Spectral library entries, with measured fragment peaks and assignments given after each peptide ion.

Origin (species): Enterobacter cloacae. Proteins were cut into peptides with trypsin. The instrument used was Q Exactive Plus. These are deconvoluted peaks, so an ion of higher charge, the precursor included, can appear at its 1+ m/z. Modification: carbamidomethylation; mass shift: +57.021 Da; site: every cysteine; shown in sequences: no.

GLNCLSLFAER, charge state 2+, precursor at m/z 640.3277
101.072(43)
102.056(33) "Imm-E"
110.072(20)
120.081(89) "Imm-F"
127.087(39)
129.067(20)
129.103(82)
132.077(127)
133.043(23) "Imm-C(cam)"
136.076(68)
141.102(20)
143.118(312) "a2"
158.093(24) "y1-NH3"
159.077(19)
159.093(24)
171.113(128) "b2"
173.129(20) "int. LS-CO"
175.119(237) "y1"
183.150(25)
184.072(24)
185.092(34)
187.072(18)
197.129(21)
199.108(26)
199.182(18)
201.124(34) "int. LS"
203.066(31)
211.145(32)
211.182(18)
213.087(44)
215.138(24)
223.108(24)
227.103(40)
228.135(47) "int. LN"
239.176(18)
240.098(22)
240.135(24)
244.131(17)
246.128(40)
247.087(23) "int. NC-CO"
275.081(147) "int. NC"
280.130(20)
285.157(89) "b3"
297.157(31)
302.183(82)
304.162(44) "y2"
324.228(32)
329.182(19)
343.142(21)
353.218(27)
354.178(43)
375.200(142) "y3"
388.166(62) "int. LNC"
422.242(42)
425.213(17)
428.163(19) "b4-NH3"
445.184(57) "b4"
451.265(17)
481.270(16)
505.242(23) "y4-NH3"
513.249(49)
522.268(266) "y4"
557.342(205)
558.267(16) "b5"
624.339(23)
635.353(221) "y5"
642.351(48)
695.392(59)
704.374(22) "y6-H2O"
705.351(24) "y6-NH3"
722.385(999) "y6"
729.392(99)
789.416(42)
794.458(23)
800.427(65)
817.447(17)
835.469(490) "y7"
851.482(175)
861.459(71)
920.995(22)
962.518(21)
974.537(18)
979.540(66)
995.499(342) "y8"
1005.480(30)
1091.512(50)
1093.506(17)
1109.541(193) "y9"
1120.510(17)
1160.604(18)
1294.718(20)
1381.747(46)
1386.698(34)
1451.745(20)
1468.779(165)
1581.858(89)
1692.883(29)
1709.918(51)
1820.943(40)
1838.962(104)
ID confidence: high

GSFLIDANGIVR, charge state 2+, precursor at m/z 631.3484
120.081(628) "Imm-F"
145.061(12) "b2"
175.120(83) "y1"
199.181(58) "int. LI-CO"
207.113(10) "int. SF-CO"
227.176(19) "int. LI"
233.166(82) "int. FL-CO"
235.109(15) "int. SF"
246.124(10)
257.161(17) "y2-NH3"
261.161(60) "int. FL"
264.136(17) "a3"
274.119(554) "b3-H2O"
292.130(325) "b3"
342.184(20)
358.137(18) "int. DANG"
359.208(27)
360.193(40)
377.220(108) "a4"
387.204(38) "b4-H2O"
387.273(13) "y3"
405.215(161) "b4"
444.293(65) "y4"
471.220(17)
473.277(12)
490.305(28)
500.289(11) "b5-H2O"
541.310(12) "y5-NH3"
558.338(103) "y5"
612.350(13) "y6-NH3"
629.375(423) "y6"
727.379(35) "y7-NH3"
744.402(999) "y7"
840.466(22) "y8-NH3"
857.486(903) "y8"
970.571(250) "y9"
1117.641(21) "y10"
1243.685(13)
ID confidence: high